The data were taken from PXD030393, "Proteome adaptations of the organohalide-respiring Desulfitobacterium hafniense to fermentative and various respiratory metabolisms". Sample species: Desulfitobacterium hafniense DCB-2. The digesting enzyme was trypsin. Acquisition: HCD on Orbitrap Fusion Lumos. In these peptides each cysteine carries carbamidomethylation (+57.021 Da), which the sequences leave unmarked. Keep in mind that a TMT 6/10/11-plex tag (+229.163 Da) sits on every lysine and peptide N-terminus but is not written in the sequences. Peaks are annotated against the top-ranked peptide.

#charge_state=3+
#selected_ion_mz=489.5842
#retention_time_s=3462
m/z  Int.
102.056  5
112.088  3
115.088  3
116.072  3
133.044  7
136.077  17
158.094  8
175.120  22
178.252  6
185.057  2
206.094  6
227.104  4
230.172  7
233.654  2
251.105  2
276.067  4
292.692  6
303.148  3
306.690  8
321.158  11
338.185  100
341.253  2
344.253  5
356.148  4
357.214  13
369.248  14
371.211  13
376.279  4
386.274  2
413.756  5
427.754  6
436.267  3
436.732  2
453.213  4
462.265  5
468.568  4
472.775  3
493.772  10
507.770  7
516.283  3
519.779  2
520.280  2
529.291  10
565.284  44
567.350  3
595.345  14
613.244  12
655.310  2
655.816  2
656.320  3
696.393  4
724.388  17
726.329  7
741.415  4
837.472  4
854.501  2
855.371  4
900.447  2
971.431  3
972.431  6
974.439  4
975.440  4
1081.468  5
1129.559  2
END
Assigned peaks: 175.120 [y1]; 338.185 [y2]; 453.213 [y3]; 613.244 [y4]; 726.329 [y5]; 855.371 [y6]; 1081.468 [y8]; 386.274 [b1]; 306.690 [b3²⁺]; 741.415 [b4]; 371.211 [b4²⁺]; 854.501 [b5]; 427.754 [b5²⁺]; 507.770 [b6²⁺]; 1129.559 [b7]; 565.284 [b7²⁺]; 158.094 [y1-NH3]; 321.158 [y2-NH3]; 233.654 [b2-NH3²⁺]; 595.345 [b3-NH3]; 724.388 [b4-NH3]; 837.472 [b5-NH3]; 227.104 [internal-PE]; 276.067 [internal-CD]; 356.148 [internal-PEE]; 102.056 [imm E]; 112.088 [imm R-NH3]; 133.044 [imm C(cam)]; 136.077 [imm Y]; 230.172 [whole tag]
Candidate peptides:
- RPEELCDYR (0.99)
Modifications: only the fixed ones | Elemental formula: C59[13C]4H100N17[15N]O20S | Mass error: +8.3 ppm | Share of listed intensity explained: 70% | Bond coverage: 7 of 8 | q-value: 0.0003 | From protein: Nucleoside diphosphate kinase (ndk, B8FZD1) | Organism: Desulfitobacterium hafniense | Specificity: one end was not made by the enzyme | Residues whose order the peaks leave open: P2-E3